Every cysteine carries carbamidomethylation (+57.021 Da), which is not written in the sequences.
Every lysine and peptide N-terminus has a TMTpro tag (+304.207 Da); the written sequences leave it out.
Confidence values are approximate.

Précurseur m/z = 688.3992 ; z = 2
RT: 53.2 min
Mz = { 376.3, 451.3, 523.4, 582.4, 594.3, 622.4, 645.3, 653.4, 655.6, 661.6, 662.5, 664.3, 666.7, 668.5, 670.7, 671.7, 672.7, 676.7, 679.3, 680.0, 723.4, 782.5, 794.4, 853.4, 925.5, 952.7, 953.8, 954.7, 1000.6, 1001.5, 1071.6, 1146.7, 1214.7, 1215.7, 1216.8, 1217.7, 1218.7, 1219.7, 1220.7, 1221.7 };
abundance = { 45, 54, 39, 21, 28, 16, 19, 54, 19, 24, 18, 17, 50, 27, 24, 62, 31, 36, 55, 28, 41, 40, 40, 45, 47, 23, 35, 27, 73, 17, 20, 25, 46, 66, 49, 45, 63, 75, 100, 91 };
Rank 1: AFAEAMK
Estimated confidence: high, 99%
Could also be: none close
Mods: only the fixed ones
Bond coverage: 6 of 6
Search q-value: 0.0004
Protein match: Succinate-semialdehyde dehydrogenase, mitochondrial (ALDH5A1, P51649)
Order taken from the database: none
Fragment ions: b1 376.3 | y1 451.3 | b2 523.4 | y2 582.4 | b3 594.3 | y3 653.4 | p-H2O++ 679.3 | b4 723.4 | y4 782.5 | b5 794.4 | y5 853.4 | b6 925.5 | y6 1000.6 | y6 M+1 1001.5

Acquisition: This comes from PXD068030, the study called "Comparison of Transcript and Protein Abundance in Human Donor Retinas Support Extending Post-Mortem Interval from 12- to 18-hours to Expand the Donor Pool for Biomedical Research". The sample is from Homo sapiens. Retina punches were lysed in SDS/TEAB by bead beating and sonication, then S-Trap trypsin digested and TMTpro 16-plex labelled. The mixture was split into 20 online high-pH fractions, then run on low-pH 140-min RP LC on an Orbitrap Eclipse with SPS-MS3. Recorded for this sample: material: retina (macular punch inferior to fovea); mixed in multiplex: post-mortem interval 12 h and 18 h, 7 donors; fraction: high pH fraction 28% acetonitrile. The peptides come from proteins digested with trypsin. Spectra were recorded on Orbitrap Eclipse using CID fragmentation. Expect fragment mass errors of up to 0.5 m/z.